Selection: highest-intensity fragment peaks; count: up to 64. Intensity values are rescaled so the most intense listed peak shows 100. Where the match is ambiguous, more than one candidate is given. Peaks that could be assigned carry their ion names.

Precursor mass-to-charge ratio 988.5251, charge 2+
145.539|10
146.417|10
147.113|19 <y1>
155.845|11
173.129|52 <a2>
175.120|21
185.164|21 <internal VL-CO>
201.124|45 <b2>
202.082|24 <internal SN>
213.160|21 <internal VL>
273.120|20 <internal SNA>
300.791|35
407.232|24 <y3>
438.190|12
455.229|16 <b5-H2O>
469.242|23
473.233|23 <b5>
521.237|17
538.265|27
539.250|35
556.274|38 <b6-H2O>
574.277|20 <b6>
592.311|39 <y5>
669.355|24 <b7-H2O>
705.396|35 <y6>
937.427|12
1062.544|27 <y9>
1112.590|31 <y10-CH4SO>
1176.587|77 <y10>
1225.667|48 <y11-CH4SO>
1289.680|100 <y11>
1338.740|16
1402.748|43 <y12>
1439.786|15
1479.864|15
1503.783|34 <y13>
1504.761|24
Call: SLSNATIINEEVLNAM[Oxidation]LK
ID confidence: 99%
Modified residues: oxidation on M16 | Share of listed intensity explained: 73% | Cleavages seen: 10 of 17 | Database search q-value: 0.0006 | Order not shown by the fragments: S1-L2, S3-A5, E10-V12, N14-A15, M16-L17

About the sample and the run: Taxon: Rattus norvegicus. Sample conditions: strain: Sprague-Dawley; material: liver; treatment: none (standard diet alone); dose: 0 mg/kg body weight; medium: standard diet; time: 12 weeks. Digestion of the proteins employed trypsin. The mass spectrometer used was Q Exactive, with HCD as the fragmentation method.